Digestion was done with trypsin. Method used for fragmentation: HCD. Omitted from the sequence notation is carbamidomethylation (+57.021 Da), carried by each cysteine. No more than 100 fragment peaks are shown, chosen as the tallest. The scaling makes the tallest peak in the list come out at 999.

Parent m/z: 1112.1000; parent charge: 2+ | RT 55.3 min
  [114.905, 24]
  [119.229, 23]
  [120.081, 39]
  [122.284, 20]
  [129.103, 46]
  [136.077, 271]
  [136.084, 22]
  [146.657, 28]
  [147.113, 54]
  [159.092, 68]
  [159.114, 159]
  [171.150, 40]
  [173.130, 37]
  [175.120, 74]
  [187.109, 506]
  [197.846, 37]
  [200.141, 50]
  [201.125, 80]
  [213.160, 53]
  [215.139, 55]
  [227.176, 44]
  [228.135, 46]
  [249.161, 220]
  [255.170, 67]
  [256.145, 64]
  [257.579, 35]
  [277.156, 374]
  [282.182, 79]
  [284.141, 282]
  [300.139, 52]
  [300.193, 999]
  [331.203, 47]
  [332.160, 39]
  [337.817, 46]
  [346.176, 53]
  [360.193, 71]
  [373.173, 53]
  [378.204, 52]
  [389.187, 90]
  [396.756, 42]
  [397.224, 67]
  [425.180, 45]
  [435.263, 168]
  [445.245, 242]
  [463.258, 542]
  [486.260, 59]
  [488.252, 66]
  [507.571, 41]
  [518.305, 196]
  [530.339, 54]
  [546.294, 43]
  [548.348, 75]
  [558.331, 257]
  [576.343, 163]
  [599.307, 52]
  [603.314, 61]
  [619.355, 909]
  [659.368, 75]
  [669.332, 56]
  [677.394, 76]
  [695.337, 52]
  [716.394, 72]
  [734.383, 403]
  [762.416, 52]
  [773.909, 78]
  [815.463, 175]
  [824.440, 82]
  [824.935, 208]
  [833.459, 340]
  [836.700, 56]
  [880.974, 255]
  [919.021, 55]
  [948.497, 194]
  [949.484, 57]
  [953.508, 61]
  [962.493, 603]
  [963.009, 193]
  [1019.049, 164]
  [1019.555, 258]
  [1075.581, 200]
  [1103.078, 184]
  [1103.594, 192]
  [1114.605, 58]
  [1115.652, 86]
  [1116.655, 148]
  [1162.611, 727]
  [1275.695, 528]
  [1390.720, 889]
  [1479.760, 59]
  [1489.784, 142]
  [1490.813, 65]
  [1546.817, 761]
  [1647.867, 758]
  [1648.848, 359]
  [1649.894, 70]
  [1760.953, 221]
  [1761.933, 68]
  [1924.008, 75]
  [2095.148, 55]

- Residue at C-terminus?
  The residue is lysine (K).

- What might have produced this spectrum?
  SVLYLTGVDISLEVDTGRTGK (99%)

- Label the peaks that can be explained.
  y1+ = 147.113, y5+ = 518.305, y6+ = 619.355, y7+ = 734.383, y8+ = 833.459, y9+ = 962.493, y10+ = 1075.581, y11+ = 1162.611, y12+ = 1275.695, y14+ = 1489.784, y15+ = 1546.817, y15++ = 773.909, y16+ = 1647.867, y16++ = 824.440, y17+ = 1760.953, y17++ = 880.974, y18+ = 1924.008, y19++ = 1019.049, b2+ = 187.109, b3+ = 300.193, b4+ = 463.258, b5+ = 576.343, b6+ = 677.394, b9+ = 948.497, y1-H2O+ = 129.103, y18-H2O++ = 953.508, b3-H2O+ = 282.182, b4-H2O+ = 445.245, b5-H2O+ = 558.331, b7-H2O+ = 716.394, b8-H2O+ = 815.463, a2+ = 159.114, a4+ = 435.263, a5+ = 548.348, precursor-NH3++ = 1103.594, IS-CO internal = 173.130, IS internal = 201.125, VL internal = 213.160, LT internal = 215.139, LY-CO internal = 249.161, LY internal = 277.156, YLT-H2O internal = 360.193, TGVD internal = 373.173, YLT internal = 378.204, Y immonium = 136.077, y19++ M+1 = 1019.555

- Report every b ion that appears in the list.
  b2, b3, b4, b5, b6 and b9.

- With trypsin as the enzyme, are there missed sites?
  Missed after R18; count 1.

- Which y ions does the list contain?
  y1, y5, y6, y7, y8, y9, y10, y11, y12, y14, y15, y16, y17, y18 and y19.

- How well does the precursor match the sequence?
  Calculated m/z 1112.0970 implies an error of +2.7 ppm.